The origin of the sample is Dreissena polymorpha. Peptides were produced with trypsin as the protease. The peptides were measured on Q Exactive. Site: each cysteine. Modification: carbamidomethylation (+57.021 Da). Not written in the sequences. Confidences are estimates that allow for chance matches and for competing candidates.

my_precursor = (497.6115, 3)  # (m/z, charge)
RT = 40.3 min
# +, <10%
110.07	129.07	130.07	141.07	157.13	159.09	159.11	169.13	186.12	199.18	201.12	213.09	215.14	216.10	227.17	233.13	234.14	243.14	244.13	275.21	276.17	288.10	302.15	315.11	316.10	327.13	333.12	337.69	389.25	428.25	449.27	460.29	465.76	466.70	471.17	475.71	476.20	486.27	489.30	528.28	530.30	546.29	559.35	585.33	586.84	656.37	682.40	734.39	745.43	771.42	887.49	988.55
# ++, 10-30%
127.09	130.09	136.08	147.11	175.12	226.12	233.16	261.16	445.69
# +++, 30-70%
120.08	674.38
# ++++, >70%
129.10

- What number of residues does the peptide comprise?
  13 residues in total.

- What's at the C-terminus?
  Lysine (K).

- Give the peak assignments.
  120.08 [immonium F] | 129.10 [y1-H2O] | 130.09 [y1-NH3] | 147.11 [y1] | 233.16 [a2] | 261.16 [b2] | 275.21 [y2] | 337.69 [y6++] | 449.27 [y4] | 486.27 [y9-NH3++] | 528.28 [internal PQSSK] | 656.37 [y6-H2O] | 674.38 [y6] | 887.49 [y8] | 988.55 [y9]

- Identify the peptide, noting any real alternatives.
  1. LFIETNVPQSSKK (0.99)

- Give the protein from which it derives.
  Nucleolar protein 56 (DPMN_168281, A0A9D4IVS5), residues 79 to 91; the same sequence is also encoded elsewhere (other genes: 1).